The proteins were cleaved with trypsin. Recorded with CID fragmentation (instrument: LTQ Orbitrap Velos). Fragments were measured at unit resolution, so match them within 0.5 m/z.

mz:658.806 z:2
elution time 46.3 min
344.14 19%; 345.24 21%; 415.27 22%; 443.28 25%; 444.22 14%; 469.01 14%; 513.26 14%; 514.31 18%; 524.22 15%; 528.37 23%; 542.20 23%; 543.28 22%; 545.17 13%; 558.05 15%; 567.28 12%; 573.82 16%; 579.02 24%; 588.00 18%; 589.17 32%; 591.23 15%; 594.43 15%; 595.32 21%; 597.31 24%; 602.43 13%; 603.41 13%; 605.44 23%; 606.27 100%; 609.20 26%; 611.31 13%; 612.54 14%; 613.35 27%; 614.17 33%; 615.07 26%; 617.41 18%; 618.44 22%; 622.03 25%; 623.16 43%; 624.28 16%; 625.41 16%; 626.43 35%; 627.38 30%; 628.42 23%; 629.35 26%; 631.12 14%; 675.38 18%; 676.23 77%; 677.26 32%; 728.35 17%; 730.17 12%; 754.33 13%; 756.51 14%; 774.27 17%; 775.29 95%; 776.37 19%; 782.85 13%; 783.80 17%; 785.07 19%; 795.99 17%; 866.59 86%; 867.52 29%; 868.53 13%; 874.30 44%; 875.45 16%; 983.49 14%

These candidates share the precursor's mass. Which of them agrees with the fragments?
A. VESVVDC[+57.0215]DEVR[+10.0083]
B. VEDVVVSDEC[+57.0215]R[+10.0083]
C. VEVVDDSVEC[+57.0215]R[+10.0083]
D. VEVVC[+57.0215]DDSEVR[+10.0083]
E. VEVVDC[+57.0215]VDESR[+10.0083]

Option B. Ion matches (b and y): 6 for A, 11 for B, 5 for C, 4 for D and 5 for E.

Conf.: confident, 99%
Labelled peaks: b3 = 344.14; y2 = 345.24; b4 = 443.28; b5-H2O = 524.22; b5 = 542.20; y4 = 589.17; y10++ = 609.20; y5 = 676.23; y5 M+1 = 677.26; b7 = 728.35; y6 = 775.29; y6 M+1 = 776.37; y7 = 874.30; y7 M+1 = 875.45